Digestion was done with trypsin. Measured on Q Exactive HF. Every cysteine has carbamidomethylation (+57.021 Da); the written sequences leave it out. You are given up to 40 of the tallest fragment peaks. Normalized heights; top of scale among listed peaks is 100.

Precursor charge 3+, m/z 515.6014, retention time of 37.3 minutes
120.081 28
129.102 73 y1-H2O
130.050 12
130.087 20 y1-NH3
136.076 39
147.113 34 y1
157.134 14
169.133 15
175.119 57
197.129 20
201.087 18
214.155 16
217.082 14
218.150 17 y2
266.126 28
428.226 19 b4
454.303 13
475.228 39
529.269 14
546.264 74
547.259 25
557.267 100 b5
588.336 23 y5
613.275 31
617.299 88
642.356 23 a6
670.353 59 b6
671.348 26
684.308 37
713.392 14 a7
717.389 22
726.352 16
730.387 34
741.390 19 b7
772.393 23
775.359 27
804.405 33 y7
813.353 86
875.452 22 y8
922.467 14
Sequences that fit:
  RAEAELASELQEAK (99%)
Modified residues: none | Calculated mass: 1543.7842 Da | Precursor error: -1.2 ppm | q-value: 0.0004 | Measured neutral mass: 1543.782 Da | Stretches of unproven order: R1-A4, S8-E9, L10-E12